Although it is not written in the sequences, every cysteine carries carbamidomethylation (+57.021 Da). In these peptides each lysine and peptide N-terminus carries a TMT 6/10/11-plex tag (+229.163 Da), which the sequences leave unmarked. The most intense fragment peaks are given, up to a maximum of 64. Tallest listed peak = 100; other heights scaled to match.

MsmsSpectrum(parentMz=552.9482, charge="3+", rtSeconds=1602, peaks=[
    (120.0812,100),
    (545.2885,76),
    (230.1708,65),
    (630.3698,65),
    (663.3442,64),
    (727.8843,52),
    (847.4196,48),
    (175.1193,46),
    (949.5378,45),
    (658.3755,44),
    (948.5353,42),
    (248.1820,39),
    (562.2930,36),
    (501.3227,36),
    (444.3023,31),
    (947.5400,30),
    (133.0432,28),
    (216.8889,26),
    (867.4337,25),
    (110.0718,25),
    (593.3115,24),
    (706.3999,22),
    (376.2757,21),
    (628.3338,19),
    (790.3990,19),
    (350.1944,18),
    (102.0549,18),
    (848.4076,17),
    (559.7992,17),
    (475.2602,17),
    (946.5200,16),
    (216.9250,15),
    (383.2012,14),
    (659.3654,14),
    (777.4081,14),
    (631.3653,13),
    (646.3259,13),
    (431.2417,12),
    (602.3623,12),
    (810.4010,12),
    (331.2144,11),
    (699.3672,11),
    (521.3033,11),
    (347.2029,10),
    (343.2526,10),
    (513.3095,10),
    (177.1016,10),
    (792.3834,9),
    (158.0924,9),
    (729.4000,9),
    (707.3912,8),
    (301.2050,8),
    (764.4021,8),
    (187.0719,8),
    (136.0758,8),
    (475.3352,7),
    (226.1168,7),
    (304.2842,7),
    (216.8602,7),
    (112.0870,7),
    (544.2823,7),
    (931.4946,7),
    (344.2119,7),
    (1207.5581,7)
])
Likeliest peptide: TLGECGFTSQTAR
Estimated probability: 99%
Alternative assignments: n/a
Modified residues: only the fixed ones
Formula: C66[13C]4H114N19[15N]O24S
Theoretical neutral mass: 1655.8140 Da
Precursor error: +5.3 ppm
Intensity explained: 46%
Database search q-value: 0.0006
Precursor neutral mass: 1655.823 Da
Order not fixed by the main ion series: T11-A12
Peak identities: 120.0812 = F immonium, 230.1708 = tag ion, 630.3698 = b4, 663.3442 = y6, 847.4196 = b6, 175.1193 = y1, 562.2930 = y5, 501.3227 = b3, 444.3023 = b2, 133.0432 = C(cam) immonium, 867.4337 = y8, 790.3990 = b5, 102.0549 = E immonium, 475.2602 = y4, 646.3259 = y6-17, 810.4010 = y7, 331.2144 = b1, 347.2029 = y3, 158.0924 = y1-17, 112.0870 = R-17 immonium, 544.2823 = y5-18

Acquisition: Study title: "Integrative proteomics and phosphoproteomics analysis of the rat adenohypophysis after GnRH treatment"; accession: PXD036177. The sample under study is from Rattus norvegicus. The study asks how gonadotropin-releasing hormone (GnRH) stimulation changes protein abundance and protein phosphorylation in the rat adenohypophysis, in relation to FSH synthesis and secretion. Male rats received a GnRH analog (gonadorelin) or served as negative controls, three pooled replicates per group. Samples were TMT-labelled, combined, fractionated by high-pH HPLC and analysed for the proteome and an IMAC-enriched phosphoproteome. For digestion, trypsin was used. Instrument = Q Exactive HF; fragmentation = HCD.